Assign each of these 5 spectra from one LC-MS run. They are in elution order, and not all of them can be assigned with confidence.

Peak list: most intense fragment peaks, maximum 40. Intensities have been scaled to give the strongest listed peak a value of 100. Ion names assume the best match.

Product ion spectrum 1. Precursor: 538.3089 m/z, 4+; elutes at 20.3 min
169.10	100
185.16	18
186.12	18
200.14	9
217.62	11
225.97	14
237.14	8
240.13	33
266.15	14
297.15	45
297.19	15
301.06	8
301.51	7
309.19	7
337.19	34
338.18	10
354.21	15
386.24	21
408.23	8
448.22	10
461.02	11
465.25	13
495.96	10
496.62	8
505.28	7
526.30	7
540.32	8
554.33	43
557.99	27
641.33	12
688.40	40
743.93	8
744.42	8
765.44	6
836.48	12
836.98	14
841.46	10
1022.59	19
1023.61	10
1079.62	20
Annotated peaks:
- 386.24: y(4)
- 554.33: y(6)
- 1079.62: y(11)
- 540.32: y(11)^2
- 688.40: y(14)^2
- 836.48: y(17)^2
- 557.99: y(17)^3
- 240.13: b(3)
- 408.23: b(5)
- 200.14: y(2)-H2O
- 743.93: y(15)-NH3^2
- 266.15: int PAP
- 297.15: int PAQ
- 297.19: int PAK
- 337.19: int APAP
- 354.21: int K[Carbamidomethyl]PA
- 465.25: int PAPAQ
- 526.30: int PAATK[Carbamidomethyl]
- 744.42: y(15)-NH3^2 isotope
- 836.98: y(17)^2 isotope
ID: AAPAPAPAQPAKPAATK[Carbamidomethyl]PAPAAK
Match probability: 0.35
Close rivals: something else 0.65
Neutral mass: 2149.206 Da

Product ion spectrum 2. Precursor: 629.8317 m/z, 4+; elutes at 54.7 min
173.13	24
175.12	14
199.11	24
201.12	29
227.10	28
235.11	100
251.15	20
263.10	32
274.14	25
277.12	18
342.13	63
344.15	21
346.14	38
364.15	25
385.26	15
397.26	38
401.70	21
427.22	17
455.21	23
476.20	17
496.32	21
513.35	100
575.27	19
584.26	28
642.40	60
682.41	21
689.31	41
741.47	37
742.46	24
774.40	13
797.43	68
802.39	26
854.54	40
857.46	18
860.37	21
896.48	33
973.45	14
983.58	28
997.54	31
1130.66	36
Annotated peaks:
- 513.35: y(4)
- 642.40: y(5)
- 741.47: y(6)
- 854.54: y(7)
- 983.58: y(8)
- 1130.66: y(9)
- 857.46: y(14)^2
- 476.20: b(4)
- 575.27: b(5)
- 689.31: b(7)
- 802.39: b(8)
- 401.70: b(8)^2
- 496.32: y(4)-NH3
- 344.15: b(3)-H2O
- 774.40: a(8)
- 342.13: int PED
- 455.21: int LPED
- 584.26: int PEDLE
ID: SHHNVGGLPEDLEFELVEPLRK at M+1
Match probability: 0.90
Chemical formula: C112H175N31O35
Explained intensity: 48%
Bonds covered: 10 of 21
Neutral mass: 2515.298 Da (M+1 peak)

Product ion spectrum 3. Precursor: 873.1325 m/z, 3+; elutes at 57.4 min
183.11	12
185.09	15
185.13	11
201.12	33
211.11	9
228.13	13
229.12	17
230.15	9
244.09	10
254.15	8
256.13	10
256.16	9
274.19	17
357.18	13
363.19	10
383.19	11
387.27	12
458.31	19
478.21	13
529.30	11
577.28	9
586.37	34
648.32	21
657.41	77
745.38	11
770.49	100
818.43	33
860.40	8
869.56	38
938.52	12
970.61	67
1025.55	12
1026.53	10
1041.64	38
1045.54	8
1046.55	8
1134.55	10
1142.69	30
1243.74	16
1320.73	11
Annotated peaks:
- 274.19: y(2)
- 387.27: y(3)
- 458.31: y(4)
- 586.37: y(5)
- 657.41: y(6)
- 770.49: y(7)
- 869.56: y(8)
- 970.61: y(9)
- 1041.64: y(10)
- 1142.69: y(11)
- 1243.74: y(12)
- 229.12: b(2)
- 529.30: b(5)
- 860.40: b(8)
- 211.11: b(2)-H2O
- 383.19: b(4)-H2O
- 201.12: a(2)
- 185.13: int IA
- 230.15: int TK
- 244.09: int AGD
- 357.18: int DIAG
ID: EVATKTN[Deamidated]DIAGDGTTTATVLAQALVR
Match probability: 0.90
Chemical formula: C110H189N31O42
Mass error: +5.7 ppm
Explained intensity: 71%
Bonds covered: 14 of 25
Neutral mass: 2616.376 Da

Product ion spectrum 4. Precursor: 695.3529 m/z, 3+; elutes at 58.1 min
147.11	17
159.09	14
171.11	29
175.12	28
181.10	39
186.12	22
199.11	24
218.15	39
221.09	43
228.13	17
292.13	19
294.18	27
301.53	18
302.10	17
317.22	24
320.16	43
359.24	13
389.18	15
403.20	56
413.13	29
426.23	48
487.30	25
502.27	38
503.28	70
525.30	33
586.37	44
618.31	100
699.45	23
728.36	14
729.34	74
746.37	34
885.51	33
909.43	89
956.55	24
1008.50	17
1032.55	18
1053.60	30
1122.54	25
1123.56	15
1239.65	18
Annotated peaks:
- 147.11: y(1)
- 218.15: y(2)
- 317.22: y(3)
- 503.28: y(5)
- 618.31: y(6)
- 746.37: y(7)
- 909.43: y(8)
- 1008.50: y(9)
- 1122.54: y(10)
- 221.09: b(2)
- 320.16: b(3)
- 728.36: y(7)-H2O
- 729.34: y(7)-NH3
- 171.11: int VA
- 181.10: int PT-H2O
- 199.11: int PT
- 228.13: int LN
- 292.13: int YQ
- 302.10: int N[Deamidated]GE
- 426.23: int PTLN
- 525.30: int PTLNV
ID: YGVMSIPTLNVYQN[Deamidated]GEVAK
Match probability: 0.99
Chemical formula: C93H146N22O30S
Mass error: +3.5 ppm
Explained intensity: 62%
Bonds covered: 11 of 18
Neutral mass: 2083.037 Da

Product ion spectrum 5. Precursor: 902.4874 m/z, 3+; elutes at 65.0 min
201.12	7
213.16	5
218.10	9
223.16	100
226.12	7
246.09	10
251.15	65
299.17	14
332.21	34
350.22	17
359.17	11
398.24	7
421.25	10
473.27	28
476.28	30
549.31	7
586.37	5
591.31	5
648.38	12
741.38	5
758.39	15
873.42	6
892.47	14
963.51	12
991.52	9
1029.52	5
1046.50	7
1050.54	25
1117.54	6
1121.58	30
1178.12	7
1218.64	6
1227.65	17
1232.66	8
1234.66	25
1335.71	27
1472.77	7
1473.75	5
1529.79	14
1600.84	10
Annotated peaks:
- 476.28: y(4)
- 591.31: y(5)
- 892.47: y(8)
- 963.51: y(9)
- 1050.54: y(10)
- 1121.58: y(11)
- 1234.66: y(12)
- 1335.71: y(13)
- 1472.77: y(14)
- 1529.79: y(15)
- 1600.84: y(16)
- 1178.12: y(23)^2
- 1227.65: y(24)^2
- 251.15: b(2)
- 350.22: b(3)
- 421.25: b(4)
- 549.31: b(5)
- 648.38: b(6)
- 991.52: b(9)
- 1232.66: b(12)
- 1218.64: y(24)-H2O^2
- 332.21: b(3)-H2O
- 223.16: a(2)
- 201.12: int SI
- 213.16: int IV
- 299.17: int VAQ
- 398.24: int VAQV
ID: HIVAQVIDDIAGHTLASASTLDTSIR at M+1
Match probability: 0.99
Chemical formula: C116H194N34O40
Explained intensity: 81%
Bonds covered: 17 of 25
Neutral mass: 2704.440 Da (M+1 peak)

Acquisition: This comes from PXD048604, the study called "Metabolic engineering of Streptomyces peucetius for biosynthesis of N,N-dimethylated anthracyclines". The sample was taken from Streptomyces peucetius subsp. caesius. The sample was digested using trypsin. The peptide ions were fragmented by HCD; the mass spectrometer was Q Exactive HF.